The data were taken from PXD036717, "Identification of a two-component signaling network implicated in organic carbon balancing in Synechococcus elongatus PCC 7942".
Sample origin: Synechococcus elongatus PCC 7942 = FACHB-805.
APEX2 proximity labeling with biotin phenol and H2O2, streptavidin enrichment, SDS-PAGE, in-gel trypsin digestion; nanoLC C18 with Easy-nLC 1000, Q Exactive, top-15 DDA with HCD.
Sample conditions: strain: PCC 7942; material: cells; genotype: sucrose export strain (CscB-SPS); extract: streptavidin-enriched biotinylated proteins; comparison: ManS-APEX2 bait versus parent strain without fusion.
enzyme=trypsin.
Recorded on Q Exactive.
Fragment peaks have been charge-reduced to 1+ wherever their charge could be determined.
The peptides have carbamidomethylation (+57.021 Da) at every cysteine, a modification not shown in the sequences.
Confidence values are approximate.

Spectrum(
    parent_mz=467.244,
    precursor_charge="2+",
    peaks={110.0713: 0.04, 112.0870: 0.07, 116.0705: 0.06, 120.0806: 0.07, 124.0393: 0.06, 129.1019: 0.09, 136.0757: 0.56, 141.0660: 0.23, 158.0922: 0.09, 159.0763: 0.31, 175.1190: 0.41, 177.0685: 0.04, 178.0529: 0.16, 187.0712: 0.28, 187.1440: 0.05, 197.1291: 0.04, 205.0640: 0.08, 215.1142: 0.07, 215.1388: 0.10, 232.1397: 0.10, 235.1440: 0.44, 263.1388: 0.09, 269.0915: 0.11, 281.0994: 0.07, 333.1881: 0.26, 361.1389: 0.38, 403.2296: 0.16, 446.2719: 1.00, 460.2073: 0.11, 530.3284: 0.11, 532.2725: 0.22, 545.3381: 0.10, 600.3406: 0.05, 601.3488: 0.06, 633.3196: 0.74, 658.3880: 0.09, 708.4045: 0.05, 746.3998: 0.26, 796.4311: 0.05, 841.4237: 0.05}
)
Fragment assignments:
175.12  y1
530.33  y4
658.39  y5
205.06  b2
158.09  y1-NH3
141.07  b2-CH4SO
177.07  a2
112.09  Imm-R-NH3
Interpretation: M(+15.99)GAQEIIR
Chance of being right: 0.90
Not ruled out: none found
Monoisotopic mass: 932.4750 Da | Bond coverage: 4 of 7 | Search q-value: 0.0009 | Species: Synechococcus elongatus | Observed mass: 932.473 Da